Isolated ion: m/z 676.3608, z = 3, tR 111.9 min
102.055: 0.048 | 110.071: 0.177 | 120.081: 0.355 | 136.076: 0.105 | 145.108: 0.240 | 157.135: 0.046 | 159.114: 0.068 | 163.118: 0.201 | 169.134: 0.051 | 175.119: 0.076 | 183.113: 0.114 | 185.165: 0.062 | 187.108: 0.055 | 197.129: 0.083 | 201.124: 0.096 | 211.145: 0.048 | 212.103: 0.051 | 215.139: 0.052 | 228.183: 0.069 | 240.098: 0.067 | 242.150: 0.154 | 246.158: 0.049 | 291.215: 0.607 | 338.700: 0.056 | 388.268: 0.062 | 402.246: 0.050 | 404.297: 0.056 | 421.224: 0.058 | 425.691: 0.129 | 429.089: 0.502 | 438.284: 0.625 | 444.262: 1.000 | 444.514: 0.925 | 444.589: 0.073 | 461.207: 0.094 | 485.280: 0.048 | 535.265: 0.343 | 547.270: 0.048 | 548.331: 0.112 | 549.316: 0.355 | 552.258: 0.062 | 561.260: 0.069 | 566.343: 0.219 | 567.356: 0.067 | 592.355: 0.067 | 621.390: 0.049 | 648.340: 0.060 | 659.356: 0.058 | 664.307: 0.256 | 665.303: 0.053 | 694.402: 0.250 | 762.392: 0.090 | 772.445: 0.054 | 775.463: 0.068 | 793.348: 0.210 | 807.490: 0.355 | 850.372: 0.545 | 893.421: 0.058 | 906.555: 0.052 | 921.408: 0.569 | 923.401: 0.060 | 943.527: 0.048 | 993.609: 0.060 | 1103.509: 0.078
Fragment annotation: 102.055 is E immonium, 120.081 is F immonium, 145.108 is cleaved tag, 159.114 is internal SV-CO, 183.113 is internal LS-H2O, 187.108 is internal SV, 201.124 is internal LS, 242.150 is internal LQ, 246.158 is a(1), 291.215 is y(1), 421.224 is b(2), 438.284 is y(2), 535.265 is b(3), 548.331 is y(3)-H2O, 549.316 is y(3)-NH3, 566.343 is y(3), 567.356 is y(3) iso1, 664.307 is b(4), 665.303 is b(4) iso1, 694.402 is y(4), 793.348 is b(5), 807.490 is y(5), 850.372 is b(6), 893.421 is a(7), 906.555 is y(6), 921.408 is b(7), 1103.509 is b(9)-H2O
Ranked matches:
1. [iTRAQ4plex]-EFNEEGALSVLQQFK[iTRAQ4plex] [0.99]
Modified residues: an iTRAQ 4-plex tag on the N-terminus and an iTRAQ 4-plex tag on K15; Formula: C86[13C]6H143N21[15N]2O28; Calculated monoisotopic mass: 2026.0615 Da; Mass error: -0.5 ppm; Explained intensity: 55%; Cleavages seen: 12 of 14; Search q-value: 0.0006; Protein's organism: Homo sapiens; Observed mass: 2026.061 Da; Residues whose order the peaks leave open: E1-F2, L8-S9

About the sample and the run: The sample was sourced from Homo sapiens. The sample: strain: HCT116; material: cells; health: colorectal cancer; itraq mix: metastatic clone (116, 117) vs non-metastatic parent clone (114, 115). Protease for the digest: trypsin. The instrument in this experiment was LTQ Orbitrap Velos.